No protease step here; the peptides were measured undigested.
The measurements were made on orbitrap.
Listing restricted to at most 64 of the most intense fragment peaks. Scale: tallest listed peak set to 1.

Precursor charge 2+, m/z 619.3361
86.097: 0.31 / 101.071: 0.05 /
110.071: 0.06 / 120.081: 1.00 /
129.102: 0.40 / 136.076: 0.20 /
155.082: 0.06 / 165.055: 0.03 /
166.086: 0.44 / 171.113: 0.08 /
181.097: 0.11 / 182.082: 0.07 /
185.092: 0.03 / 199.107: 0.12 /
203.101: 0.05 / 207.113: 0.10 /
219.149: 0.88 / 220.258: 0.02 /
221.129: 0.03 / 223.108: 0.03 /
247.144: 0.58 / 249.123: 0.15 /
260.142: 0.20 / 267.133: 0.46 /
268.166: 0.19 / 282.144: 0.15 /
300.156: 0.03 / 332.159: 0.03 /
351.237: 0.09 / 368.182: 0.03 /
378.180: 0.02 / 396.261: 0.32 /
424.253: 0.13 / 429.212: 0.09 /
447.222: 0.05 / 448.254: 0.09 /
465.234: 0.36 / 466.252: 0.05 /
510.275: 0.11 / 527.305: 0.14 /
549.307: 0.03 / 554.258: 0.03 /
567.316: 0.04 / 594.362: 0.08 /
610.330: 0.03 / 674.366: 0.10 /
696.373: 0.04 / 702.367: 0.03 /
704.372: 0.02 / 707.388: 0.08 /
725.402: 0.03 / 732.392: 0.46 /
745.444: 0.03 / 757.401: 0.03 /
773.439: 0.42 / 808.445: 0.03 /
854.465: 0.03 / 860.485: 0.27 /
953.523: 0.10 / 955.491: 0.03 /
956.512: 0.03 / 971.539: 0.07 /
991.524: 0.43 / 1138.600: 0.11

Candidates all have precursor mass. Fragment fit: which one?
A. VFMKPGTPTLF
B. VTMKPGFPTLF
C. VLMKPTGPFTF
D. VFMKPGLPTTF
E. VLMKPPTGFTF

D fits best. Looking at matched b and y ions, we get 7 for A, 3 for B, 4 for C, 12 for D and 4 for E.

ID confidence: 99%
Identified fragments: 86.10 immonium L/I | 120.08 immonium F | 155.08 int. PG | 166.09 y1+ | 171.11 int. GL | 181.10 int. PT-H2O | 185.09 int. TT-H2O | 199.11 int. PT | 203.10 int. TT | 219.15 a2+ | 247.14 b2+ | 249.12 y2-H2O+ | 260.14 int. MK | 267.13 y2+ | 268.17 int. PGL | 282.14 int. PTT-H2O | 300.16 int. PTT | 368.18 y3+ | 378.18 b3+ | 396.26 int. KPGL | 447.22 y4-H2O+ | 465.23 y4+ | 567.32 int. PGLPTT | 610.33 precursor-H2O++ | 732.39 y7+ | 745.44 a7+ | 773.44 b7+ | 860.49 y8+ | 953.52 b9-H2O+ | 971.54 b9+ | 991.52 y9+ | 1138.60 y10+